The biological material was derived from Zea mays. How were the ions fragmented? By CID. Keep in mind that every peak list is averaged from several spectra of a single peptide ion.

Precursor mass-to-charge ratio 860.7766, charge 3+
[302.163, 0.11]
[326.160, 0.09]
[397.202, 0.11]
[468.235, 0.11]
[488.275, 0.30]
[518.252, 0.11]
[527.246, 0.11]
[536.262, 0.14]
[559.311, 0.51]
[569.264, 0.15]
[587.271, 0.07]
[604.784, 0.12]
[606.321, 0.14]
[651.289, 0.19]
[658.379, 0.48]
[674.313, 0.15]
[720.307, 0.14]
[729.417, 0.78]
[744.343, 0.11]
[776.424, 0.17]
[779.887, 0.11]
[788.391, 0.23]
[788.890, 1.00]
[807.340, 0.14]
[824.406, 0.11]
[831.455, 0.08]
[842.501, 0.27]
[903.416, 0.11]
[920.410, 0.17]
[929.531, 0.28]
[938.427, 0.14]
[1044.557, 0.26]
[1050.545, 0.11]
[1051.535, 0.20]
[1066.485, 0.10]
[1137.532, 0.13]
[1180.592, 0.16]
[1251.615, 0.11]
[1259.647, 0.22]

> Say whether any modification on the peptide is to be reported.
No, none.

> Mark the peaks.
y5 at 488.28; y6 +A at 559.31; y7 +V at 658.38; y8 +A at 729.42; y9 +L at 842.50; y10 +S at 929.53; y11 +D at 1044.56; y13 +SQ at 1259.65; b3 +SLT at 302.16; b5 +YA at 536.26; b6 +D at 651.29; b9 +SSL at 938.43; b10 +Q at 1066.49; b11 +A at 1137.53; b5-H2O at 518.25; b7-H2O at 720.31; b8-H2O at 807.34; b9-H2O at 920.41

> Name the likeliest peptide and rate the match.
{"SLTYADSSLQAALSQDSLAVAGNAVK": "99%"}

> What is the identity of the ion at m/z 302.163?
The peak at m/z 302.163 is assigned to b3, which represents the first 3 residues (SLT), charge 1+.

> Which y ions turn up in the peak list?
y5, y6, y7, y8, y9, y10, y11 and y13.

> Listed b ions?
b3, b5, b6, b9, b10 and b11.